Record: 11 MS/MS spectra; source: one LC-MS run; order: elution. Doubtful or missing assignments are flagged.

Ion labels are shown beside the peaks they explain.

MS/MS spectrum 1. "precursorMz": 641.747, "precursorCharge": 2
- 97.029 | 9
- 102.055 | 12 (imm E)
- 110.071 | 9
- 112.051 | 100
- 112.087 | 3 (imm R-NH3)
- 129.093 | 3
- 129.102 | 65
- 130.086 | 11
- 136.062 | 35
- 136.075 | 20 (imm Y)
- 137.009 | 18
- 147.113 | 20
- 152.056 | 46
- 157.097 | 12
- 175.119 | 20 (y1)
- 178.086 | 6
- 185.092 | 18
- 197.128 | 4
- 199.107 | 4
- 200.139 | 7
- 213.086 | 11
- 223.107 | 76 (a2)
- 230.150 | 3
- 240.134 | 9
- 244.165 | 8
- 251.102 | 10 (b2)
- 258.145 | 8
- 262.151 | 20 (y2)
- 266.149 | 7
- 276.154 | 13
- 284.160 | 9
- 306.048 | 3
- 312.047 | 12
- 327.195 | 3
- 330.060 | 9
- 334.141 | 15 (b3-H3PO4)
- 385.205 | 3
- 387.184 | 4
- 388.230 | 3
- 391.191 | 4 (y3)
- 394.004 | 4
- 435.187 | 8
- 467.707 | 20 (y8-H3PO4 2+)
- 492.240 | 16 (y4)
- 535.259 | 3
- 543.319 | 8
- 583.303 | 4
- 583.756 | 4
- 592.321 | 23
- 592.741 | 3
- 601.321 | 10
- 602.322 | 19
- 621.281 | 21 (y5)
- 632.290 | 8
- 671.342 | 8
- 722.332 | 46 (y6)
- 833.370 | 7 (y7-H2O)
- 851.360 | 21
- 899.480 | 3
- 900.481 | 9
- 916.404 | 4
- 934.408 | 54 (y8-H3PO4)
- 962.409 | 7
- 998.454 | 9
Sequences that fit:
- SYT[+79.9663]ETETESR, confident, 99%

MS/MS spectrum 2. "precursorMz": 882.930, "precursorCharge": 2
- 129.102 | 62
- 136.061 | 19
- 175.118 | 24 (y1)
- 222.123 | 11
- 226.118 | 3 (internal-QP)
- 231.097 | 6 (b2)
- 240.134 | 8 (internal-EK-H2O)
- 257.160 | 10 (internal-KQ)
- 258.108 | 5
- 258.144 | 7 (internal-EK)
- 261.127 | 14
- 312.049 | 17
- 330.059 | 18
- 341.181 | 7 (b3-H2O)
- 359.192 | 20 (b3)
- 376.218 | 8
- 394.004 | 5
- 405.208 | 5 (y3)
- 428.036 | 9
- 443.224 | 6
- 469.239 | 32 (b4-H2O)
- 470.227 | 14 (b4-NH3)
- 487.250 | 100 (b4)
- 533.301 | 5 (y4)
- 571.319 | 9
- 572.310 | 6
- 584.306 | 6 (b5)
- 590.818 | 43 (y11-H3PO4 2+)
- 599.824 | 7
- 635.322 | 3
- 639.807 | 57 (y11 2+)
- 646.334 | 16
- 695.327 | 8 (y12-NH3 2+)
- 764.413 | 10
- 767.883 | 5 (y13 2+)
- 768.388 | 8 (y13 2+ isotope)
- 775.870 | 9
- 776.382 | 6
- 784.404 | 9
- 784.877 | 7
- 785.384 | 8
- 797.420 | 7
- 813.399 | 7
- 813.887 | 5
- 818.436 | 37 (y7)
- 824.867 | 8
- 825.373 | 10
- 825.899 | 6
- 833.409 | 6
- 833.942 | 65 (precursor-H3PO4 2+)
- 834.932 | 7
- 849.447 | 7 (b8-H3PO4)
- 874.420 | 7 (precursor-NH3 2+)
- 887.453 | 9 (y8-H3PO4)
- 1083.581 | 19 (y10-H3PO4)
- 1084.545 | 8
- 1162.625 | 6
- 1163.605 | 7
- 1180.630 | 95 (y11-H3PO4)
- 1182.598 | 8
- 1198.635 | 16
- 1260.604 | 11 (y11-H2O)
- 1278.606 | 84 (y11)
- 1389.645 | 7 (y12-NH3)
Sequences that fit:
- TEKQPPVS[+79.9663]PTSKTER, confident, 99%

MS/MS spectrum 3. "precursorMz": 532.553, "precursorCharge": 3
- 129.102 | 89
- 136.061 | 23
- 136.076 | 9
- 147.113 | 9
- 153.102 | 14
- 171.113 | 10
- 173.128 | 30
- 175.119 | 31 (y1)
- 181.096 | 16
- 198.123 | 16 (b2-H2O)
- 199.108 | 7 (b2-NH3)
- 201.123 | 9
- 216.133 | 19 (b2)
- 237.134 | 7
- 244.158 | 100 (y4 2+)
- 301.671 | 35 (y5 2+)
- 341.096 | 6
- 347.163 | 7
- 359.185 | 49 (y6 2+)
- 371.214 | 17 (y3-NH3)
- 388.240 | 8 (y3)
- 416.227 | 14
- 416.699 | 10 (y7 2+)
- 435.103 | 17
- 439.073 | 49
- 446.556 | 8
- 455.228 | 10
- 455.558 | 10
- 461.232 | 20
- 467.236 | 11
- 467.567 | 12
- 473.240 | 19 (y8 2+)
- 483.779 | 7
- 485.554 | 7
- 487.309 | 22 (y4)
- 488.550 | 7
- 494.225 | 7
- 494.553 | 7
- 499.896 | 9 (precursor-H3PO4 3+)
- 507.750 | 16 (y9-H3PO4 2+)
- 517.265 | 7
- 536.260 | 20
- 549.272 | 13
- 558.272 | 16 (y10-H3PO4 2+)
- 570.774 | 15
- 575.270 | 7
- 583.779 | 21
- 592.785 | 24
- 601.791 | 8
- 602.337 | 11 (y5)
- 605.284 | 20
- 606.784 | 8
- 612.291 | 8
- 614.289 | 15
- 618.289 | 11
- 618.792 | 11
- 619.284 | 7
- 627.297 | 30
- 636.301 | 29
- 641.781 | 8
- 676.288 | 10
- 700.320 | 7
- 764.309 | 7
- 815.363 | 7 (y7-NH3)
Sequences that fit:
- KSS[+79.9663]TS[+79.9663]IDDDVGRR, leaning, 75%
- KS[+79.9663]STS[+79.9663]IDDDVGRR, doubtful, 15%
Same sequence; the site is what is uncertain.

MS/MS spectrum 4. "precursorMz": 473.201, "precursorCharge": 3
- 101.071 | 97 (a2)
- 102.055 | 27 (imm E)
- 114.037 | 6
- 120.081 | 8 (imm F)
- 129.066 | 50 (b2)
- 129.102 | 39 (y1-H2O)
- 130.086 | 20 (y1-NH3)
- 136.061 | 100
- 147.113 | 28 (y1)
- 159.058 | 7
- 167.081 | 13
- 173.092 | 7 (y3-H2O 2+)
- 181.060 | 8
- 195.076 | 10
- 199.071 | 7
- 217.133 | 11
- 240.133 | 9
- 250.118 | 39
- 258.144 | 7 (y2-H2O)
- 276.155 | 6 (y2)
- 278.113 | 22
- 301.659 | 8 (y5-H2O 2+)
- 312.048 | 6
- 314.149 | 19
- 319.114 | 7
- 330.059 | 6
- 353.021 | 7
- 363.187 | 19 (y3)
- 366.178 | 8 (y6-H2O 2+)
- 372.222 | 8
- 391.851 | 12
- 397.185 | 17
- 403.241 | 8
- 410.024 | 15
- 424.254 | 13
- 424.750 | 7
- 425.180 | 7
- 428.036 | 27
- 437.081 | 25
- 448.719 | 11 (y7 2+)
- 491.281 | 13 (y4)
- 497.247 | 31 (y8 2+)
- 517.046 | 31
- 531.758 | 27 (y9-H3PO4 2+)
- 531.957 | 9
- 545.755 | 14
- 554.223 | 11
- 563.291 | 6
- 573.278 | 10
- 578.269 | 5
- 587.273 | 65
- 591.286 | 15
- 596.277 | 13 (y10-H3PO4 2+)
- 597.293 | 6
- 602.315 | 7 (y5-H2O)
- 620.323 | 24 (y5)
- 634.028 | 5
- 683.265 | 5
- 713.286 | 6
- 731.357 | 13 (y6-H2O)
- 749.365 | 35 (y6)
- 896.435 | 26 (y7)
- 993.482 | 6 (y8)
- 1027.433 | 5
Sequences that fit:
- GAES[+79.9663]PFEEKSEK, confident, 99%

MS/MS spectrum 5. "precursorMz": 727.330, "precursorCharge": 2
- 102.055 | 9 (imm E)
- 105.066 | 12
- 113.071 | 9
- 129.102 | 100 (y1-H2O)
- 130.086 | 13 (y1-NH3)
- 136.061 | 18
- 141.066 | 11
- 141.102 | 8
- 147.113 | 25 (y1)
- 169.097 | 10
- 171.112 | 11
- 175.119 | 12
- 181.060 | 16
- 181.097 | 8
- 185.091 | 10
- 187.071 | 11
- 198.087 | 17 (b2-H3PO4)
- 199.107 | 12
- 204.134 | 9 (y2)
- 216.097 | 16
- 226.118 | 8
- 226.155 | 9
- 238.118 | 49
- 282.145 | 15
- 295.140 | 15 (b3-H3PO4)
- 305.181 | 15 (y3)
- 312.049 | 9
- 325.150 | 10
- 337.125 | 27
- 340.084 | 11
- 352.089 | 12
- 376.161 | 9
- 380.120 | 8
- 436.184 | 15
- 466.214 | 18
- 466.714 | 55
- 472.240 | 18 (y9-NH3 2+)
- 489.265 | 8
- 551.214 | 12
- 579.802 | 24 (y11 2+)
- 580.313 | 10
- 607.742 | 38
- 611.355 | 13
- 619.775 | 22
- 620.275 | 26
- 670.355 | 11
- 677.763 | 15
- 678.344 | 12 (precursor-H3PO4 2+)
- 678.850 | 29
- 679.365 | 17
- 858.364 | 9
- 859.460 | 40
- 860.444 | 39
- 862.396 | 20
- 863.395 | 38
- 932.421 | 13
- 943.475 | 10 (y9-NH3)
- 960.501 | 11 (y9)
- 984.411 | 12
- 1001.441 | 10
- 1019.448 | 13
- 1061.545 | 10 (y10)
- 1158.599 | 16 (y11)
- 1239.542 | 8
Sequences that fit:
- S[+79.9663]QPTTPQETVTGK, confident, 99%

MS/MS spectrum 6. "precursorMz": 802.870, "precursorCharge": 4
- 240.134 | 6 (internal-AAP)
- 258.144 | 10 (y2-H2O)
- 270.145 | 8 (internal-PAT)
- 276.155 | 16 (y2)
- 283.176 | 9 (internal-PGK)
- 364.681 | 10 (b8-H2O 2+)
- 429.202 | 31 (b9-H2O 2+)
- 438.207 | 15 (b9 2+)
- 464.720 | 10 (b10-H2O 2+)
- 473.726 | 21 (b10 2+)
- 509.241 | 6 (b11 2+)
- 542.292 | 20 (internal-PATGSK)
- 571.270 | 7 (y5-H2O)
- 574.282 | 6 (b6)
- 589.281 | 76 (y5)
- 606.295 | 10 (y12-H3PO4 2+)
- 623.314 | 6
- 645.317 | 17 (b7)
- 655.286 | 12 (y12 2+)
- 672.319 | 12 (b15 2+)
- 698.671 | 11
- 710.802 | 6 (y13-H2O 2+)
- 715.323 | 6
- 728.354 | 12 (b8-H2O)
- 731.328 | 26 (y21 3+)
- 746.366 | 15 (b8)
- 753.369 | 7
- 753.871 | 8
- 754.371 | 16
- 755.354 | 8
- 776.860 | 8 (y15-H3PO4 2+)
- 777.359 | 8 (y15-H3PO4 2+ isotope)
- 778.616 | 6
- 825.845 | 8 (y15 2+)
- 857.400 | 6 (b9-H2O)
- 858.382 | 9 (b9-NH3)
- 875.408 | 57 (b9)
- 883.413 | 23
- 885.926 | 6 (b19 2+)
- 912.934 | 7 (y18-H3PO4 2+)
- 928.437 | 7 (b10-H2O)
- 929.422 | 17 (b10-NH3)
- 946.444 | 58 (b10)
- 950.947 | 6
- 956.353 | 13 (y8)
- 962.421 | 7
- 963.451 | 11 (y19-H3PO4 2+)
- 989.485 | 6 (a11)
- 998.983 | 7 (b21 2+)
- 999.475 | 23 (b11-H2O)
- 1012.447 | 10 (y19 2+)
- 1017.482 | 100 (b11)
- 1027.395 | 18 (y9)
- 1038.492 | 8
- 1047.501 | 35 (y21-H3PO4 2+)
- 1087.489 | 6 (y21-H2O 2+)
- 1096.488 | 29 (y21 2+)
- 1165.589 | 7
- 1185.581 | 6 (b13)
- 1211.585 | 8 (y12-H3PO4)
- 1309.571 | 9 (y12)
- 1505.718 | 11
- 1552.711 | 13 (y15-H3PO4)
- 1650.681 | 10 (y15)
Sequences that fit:
- KGEGTTATEAAPATGSKPDEPGKAGET[+79.9663]PSEEK, confident, 98%

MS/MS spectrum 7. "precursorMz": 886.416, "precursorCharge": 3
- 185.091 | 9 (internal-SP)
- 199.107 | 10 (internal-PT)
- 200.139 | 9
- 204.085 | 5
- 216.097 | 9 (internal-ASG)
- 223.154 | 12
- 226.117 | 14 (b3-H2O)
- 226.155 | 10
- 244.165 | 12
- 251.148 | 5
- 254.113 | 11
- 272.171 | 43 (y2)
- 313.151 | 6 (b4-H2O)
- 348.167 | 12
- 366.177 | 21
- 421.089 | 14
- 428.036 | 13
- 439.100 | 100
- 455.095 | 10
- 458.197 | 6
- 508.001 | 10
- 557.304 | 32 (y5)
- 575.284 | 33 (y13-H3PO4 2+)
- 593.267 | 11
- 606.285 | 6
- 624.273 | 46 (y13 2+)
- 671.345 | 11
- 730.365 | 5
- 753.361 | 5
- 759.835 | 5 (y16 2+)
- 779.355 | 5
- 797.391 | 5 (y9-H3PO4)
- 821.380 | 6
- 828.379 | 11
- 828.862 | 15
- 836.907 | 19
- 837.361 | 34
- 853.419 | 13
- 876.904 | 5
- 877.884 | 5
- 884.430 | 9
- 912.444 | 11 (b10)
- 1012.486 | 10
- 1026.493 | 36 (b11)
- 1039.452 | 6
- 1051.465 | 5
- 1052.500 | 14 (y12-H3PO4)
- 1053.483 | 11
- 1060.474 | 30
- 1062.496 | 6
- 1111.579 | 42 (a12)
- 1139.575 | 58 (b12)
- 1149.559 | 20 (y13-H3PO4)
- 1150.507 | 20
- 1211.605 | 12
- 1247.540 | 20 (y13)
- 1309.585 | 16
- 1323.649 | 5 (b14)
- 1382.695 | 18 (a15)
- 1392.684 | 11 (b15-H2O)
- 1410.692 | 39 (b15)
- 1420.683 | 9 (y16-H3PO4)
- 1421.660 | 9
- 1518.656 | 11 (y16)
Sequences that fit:
- ATASPRPSSGNIPSSPPASGGGS[+79.9663]PTSPR, leaning, 80%

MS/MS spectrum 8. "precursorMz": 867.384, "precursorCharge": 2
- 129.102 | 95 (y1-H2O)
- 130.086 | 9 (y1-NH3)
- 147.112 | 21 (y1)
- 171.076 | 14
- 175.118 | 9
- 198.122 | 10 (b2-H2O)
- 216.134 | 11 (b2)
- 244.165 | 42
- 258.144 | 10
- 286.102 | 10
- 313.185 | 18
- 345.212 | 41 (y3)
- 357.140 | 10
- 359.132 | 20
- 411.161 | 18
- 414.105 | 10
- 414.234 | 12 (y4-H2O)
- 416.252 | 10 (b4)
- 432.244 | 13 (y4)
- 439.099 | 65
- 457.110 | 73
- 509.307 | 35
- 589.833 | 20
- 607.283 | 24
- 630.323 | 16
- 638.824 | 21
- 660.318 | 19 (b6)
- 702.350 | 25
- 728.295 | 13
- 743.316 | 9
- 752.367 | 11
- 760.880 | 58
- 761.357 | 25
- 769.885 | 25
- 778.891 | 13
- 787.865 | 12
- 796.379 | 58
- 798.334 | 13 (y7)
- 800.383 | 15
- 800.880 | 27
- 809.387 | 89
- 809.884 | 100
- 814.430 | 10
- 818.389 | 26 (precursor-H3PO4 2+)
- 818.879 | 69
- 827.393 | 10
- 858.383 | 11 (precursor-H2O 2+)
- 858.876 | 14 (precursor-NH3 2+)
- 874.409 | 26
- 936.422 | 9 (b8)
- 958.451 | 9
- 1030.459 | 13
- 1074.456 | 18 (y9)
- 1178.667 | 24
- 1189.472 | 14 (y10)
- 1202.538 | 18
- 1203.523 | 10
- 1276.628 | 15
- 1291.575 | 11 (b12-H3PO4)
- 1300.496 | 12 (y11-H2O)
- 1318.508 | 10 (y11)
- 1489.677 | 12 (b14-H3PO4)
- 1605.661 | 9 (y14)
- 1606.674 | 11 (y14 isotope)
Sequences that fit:
- KSTVEDFEANT[+79.9663]SPTK, leaning, 65%
- KSTVEDFEANTS[+79.9663]PTK, doubtful, 35%
Same sequence; the site is what is uncertain.

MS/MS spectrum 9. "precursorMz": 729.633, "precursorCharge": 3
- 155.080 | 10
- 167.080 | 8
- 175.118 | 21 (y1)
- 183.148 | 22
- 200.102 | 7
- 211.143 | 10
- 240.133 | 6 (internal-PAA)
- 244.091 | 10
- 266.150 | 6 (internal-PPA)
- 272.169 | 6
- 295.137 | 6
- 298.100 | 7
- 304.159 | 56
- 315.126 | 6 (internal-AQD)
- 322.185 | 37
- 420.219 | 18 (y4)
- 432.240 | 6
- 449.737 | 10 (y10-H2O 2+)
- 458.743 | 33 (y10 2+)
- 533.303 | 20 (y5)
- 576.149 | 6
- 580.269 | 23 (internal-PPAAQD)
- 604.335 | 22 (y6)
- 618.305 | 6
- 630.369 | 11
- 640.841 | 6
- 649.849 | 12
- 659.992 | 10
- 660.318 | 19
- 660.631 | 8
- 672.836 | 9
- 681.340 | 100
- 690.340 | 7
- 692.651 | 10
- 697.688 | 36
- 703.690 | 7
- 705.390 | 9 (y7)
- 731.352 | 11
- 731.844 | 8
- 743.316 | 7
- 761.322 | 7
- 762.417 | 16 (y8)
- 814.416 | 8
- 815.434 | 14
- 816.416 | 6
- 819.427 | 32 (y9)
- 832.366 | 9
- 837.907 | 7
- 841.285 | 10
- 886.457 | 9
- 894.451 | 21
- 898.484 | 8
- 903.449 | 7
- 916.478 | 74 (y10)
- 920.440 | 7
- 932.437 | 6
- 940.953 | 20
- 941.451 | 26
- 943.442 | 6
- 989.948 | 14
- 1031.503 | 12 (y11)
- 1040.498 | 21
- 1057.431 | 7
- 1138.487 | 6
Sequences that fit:
- EMS[+79.9663]PS[+79.9663]PPAAQDPGGTALSSAR, fairly confident, 90%

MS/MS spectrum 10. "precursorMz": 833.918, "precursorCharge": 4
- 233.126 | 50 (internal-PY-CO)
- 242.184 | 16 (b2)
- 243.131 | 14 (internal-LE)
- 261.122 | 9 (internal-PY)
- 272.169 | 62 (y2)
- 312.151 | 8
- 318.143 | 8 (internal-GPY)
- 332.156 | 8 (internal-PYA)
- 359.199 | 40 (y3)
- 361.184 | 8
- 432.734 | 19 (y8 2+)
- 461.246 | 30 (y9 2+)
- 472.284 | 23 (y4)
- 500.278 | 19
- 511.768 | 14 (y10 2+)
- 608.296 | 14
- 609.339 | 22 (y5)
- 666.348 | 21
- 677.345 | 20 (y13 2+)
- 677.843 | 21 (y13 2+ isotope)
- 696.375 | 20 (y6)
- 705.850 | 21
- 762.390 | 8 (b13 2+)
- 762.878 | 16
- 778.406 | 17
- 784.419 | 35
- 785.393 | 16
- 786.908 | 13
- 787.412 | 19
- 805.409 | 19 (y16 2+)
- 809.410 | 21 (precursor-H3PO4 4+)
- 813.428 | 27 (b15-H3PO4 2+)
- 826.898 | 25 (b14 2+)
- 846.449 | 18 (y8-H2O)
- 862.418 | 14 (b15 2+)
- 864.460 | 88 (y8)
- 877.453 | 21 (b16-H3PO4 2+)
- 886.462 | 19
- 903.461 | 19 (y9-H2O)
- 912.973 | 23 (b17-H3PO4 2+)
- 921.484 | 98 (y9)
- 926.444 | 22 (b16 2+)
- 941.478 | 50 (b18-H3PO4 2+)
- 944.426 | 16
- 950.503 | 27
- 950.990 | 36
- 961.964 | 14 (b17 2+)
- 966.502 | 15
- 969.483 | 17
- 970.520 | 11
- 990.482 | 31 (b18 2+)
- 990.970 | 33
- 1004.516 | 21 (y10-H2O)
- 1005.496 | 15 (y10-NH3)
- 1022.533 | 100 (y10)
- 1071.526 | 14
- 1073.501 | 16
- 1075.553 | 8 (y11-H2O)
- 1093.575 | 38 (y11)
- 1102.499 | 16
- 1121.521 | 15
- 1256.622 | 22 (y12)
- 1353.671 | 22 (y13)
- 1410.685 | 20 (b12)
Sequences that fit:
- KLS[+79.9663]LQERPAGSYLEAQAGPYATGPASHISPR, leaning, 65%
- KLSLQERPAGS[+79.9663]YLEAQAGPYATGPASHISPR, doubtful, 30%
Same sequence; the site is what is uncertain.

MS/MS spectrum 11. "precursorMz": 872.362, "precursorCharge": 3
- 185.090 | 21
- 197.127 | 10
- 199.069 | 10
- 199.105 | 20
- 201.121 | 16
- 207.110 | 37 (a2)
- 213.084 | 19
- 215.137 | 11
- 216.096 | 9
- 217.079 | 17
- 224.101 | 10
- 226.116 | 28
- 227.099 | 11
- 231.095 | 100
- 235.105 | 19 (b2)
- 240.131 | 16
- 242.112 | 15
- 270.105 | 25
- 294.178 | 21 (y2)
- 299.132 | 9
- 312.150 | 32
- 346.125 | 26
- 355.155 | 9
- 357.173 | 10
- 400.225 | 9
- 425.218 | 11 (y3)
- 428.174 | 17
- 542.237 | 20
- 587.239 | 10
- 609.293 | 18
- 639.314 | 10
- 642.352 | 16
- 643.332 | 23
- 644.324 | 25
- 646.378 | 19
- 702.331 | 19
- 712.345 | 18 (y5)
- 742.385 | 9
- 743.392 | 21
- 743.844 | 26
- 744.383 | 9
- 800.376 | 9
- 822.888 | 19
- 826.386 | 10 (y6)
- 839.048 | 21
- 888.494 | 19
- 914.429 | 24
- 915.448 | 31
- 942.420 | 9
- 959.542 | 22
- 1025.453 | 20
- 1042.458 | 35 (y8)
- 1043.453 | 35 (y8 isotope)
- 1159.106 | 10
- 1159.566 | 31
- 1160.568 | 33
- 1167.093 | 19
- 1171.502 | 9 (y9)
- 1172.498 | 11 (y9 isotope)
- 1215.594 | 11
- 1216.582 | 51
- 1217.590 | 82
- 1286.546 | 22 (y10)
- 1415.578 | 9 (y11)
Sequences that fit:
- FSESESRS[+79.9663]PLEDETDNTWMFK, tentative, 55%
- FSES[+79.9663]ESRSPLEDETDNTWMFK, doubtful, 20%
- FSESES[+79.9663]RSPLEDETDNTWMFK, doubtful, 10%
Same sequence; the site is what is uncertain.

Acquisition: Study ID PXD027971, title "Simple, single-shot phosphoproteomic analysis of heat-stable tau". Organisms in this study: Macaca mulatta and Rattus norvegicus. Sample details: material: dorsolateral prefrontal cortex; time: 25.3 years of age; age group: aged; extract: heat-stable fraction, TiO2 phosphopeptide enrichment. Digestion of the proteins employed trypsin. The instrument was Q Exactive.